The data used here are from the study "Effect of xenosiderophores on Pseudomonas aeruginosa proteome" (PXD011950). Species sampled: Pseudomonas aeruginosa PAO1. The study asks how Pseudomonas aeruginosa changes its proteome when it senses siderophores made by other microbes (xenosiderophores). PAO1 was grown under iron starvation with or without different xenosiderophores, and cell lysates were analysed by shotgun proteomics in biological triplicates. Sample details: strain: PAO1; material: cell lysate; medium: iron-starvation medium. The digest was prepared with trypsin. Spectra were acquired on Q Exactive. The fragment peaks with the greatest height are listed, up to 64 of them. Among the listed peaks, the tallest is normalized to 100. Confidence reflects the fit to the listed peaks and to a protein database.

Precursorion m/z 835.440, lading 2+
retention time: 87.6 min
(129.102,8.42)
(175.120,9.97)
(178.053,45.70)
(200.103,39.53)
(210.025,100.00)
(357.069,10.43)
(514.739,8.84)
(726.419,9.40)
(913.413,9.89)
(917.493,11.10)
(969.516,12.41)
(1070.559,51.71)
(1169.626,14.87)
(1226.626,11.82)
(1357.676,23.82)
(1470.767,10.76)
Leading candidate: AQIGMVTQDTSLLHR
Chance of being right: 99%
Share of listed intensity explained: 46%; Cleavages seen: 7 of 14; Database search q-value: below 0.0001; Protein: Probable ATP-binding/permease fusion ABC transporter (PA3228, Q9HZ12); Position in protein: 436-450; Order taken from the database: A1-Q2, G4-M5, Q8-D9, T10-H14
Peak labels: y_1 (175.12); b_2 (200.10); y_6 (726.42); y_8 (969.52); y_9 (1070.56); y_10 (1169.63); y_12 (1357.68); y_13 (1470.77)